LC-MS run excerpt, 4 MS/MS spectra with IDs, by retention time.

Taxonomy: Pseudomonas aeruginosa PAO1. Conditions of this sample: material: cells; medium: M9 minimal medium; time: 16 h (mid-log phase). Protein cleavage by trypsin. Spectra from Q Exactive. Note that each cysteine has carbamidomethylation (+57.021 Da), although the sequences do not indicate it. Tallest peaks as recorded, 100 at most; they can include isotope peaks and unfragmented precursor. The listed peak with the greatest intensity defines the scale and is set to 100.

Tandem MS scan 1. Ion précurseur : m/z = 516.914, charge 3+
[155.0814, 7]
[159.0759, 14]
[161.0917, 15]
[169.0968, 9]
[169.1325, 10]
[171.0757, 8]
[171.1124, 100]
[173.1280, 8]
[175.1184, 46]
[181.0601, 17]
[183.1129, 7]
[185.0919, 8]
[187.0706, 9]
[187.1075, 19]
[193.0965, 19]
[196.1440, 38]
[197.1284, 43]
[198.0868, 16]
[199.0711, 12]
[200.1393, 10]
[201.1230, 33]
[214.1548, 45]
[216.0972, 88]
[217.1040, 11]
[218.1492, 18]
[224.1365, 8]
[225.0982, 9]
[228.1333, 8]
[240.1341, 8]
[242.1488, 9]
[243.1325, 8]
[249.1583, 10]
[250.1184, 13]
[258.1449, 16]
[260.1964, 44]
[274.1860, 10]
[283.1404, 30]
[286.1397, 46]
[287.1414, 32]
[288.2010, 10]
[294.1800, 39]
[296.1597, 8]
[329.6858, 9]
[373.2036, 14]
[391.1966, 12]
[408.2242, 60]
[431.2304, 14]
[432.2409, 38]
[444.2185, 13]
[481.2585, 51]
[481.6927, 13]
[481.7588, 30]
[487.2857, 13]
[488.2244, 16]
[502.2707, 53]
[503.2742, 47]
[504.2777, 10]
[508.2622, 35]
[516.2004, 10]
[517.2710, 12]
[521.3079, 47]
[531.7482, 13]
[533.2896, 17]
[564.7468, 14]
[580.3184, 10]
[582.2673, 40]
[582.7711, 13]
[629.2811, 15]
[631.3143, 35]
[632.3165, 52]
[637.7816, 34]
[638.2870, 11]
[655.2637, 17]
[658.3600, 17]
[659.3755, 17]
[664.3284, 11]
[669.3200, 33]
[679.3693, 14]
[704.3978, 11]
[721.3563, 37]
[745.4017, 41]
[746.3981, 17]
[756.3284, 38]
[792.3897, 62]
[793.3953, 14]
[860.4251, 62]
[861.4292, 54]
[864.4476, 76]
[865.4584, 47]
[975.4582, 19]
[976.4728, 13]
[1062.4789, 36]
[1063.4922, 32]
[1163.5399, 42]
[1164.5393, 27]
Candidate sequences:
* GLSQTSDDSHLNFK: 99%
Mods: none | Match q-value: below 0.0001 | Protein: DUF1302 domain-containing protein (PA3923, Q9HX90)
Fragment matches:
294.1800  y2 +FK
408.2242  y3 +N
521.3079  y4 +L
658.3600  y5 +H
329.6858  y5++
745.4017  y6 +S
373.2036  y6++
860.4251  y7 +D
975.4582  y8 +D
488.2244  y8++
1062.4789  y9 +S
531.7482  y9++
1163.5399  y10 +T
582.2673  y10++
171.1124  b2 +GL
258.1449  b3 +S
391.1966  y3-NH3
637.7816  y11-NH3++
240.1341  b3-H2O
582.7711  y10++ 13C
638.2870  y11-NH3++ 13C
746.3981  y6 13C
861.4292  y7 13C
1164.5393  y10 13C

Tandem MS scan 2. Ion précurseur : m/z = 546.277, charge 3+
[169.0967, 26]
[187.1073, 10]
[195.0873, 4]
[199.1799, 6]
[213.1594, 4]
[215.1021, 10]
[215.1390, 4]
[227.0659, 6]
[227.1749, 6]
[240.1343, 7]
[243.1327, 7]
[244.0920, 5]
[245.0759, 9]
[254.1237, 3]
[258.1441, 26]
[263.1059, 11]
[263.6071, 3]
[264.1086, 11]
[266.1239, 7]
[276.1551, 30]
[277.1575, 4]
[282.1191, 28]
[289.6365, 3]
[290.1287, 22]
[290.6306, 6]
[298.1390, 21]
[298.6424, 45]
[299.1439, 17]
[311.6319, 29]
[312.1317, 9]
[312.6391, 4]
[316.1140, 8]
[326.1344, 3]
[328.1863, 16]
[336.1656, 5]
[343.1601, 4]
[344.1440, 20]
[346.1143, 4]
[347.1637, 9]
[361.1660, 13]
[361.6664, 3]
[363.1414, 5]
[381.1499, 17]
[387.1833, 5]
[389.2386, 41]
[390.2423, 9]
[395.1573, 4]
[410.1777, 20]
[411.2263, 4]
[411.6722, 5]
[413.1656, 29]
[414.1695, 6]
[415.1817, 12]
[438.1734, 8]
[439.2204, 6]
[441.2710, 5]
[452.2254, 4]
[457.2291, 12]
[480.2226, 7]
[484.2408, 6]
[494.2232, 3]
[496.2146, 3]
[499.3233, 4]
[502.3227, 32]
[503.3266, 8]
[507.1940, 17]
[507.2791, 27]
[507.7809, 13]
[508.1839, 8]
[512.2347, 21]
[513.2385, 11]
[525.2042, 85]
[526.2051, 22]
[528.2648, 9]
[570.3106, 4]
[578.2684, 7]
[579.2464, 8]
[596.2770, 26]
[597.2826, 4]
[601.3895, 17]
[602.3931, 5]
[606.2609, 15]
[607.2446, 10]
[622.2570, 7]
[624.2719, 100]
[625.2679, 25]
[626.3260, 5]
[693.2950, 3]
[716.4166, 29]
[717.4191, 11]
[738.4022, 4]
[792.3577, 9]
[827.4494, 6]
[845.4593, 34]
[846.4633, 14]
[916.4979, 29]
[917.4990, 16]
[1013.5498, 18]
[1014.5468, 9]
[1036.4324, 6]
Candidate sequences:
* SGHQDVPAEDVIIEK: 99%
Mods: none | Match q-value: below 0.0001 | Protein: Peptidyl-prolyl cis-trans isomerase (ppiB, Q9I2U9)
Fragment matches:
276.1551  y2 +EK
389.2386  y3 +I
502.3227  y4 +I
601.3895  y5 +V
716.4166  y6 +D
845.4593  y7 +E
916.4979  y8 +A
1013.5498  y9 +P
507.2791  y9++
282.1191  b3 +SGH
410.1777  b4 +Q
525.2042  b5 +D
263.1059  b5++
624.2719  b6 +V
312.6391  b6++
361.1660  b7++ +P
792.3577  b8 +A
1036.4324  b10 +ED
258.1441  y2-H2O
827.4494  y7-H2O
507.1940  b5-H2O
606.2609  b6-H2O
607.2446  b6-NH3
254.1237  a3
596.2770  a6
169.0967  int. PA
187.1073  int. DV-CO
195.0873  int. GH
199.1799  int. II-CO
213.1594  int. VI
215.1021  int. DV
215.1390  int. IE-CO
227.0659  int. ED-H2O
227.1749  int. II
243.1327  int. IE
244.0920  int. QD
245.0759  int. ED
266.1239  int. HQ
298.1390  int. PAE
316.1140  int. AED
326.1344  int. EDV-H2O
328.1863  int. DVI
343.1601  int. QDV
344.1440  int. EDV
381.1499  int. HQD
413.1656  int. PAED
415.1817  int. AEDV
438.1734  int. GHQD
441.2710  int. DVII
457.2291  int. EDVI
480.2226  int. HQDV
512.2347  int. PAEDV
263.6071  b5++ 13C
277.1575  y2 13C
361.6664  b7++ 13C
390.2423  y3 13C
414.1695  int. PAED 13C
503.3266  y4 13C
507.7809  y9++ 13C
513.2385  int. PAEDV 13C
526.2051  b5 13C
597.2826  a6 13C
602.3931  y5 13C
717.4191  y6 13C
846.4633  y7 13C
917.4990  y8 13C
1014.5468  y9 13C

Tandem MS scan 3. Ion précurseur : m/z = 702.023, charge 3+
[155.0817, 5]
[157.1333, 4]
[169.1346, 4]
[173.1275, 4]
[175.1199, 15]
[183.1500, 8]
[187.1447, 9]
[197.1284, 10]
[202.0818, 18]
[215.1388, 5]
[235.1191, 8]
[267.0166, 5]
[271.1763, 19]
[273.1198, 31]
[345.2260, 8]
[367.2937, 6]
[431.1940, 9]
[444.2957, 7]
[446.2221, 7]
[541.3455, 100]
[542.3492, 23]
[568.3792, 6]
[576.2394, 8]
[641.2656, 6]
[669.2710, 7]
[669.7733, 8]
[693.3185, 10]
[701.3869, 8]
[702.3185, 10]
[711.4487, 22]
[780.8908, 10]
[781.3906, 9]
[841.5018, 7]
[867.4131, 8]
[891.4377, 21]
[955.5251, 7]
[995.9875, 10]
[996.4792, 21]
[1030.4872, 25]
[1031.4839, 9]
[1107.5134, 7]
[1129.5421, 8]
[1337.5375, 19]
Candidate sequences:
* IPGFEPHAANDDEGLPVIGR: 90%
Mods: none | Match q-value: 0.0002 | Protein: LexA repressor (lexA, P37452)
Fragment matches:
175.1199  y1 +R
345.2260  y3 +IG
444.2957  y4 +V
541.3455  y5 +P
271.1763  y5++
711.4487  y7 +GL
955.5251  y9 +DE
780.8908  y15++
995.9875  y19++
183.1500  a2
155.0817  int. PG
169.1346  int. PV-CO
197.1284  int. PV
235.1191  int. PH
431.1940  int. PGFE
542.3492  y5 13C
781.3906  y15++ 13C

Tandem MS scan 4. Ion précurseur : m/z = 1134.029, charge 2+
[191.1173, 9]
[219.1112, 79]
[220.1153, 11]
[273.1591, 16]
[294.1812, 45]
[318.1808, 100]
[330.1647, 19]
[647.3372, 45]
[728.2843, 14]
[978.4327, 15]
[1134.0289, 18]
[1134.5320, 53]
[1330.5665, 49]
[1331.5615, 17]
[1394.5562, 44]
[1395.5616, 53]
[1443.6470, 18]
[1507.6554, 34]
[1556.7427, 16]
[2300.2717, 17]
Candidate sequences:
* FAVLTDILGDEDHLGDM[+15.9949]DFK: 90%
Mods: oxidation on M17 | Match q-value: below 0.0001 | Protein: Polyribonucleotide nucleotidyltransferase (pnp, Q9HV59)
Fragment matches:
294.1812  y2 +FK
728.2843  y6
978.4327  y8 +HL
1394.5562  y12
1507.6554  y13 +L
219.1112  b2 +FA
318.1808  b3 +V
647.3372  b6 +LTD
191.1173  a2
1134.0289  precursor++
330.1647  int. LTD
220.1153  b2 13C
1395.5616  y12 13C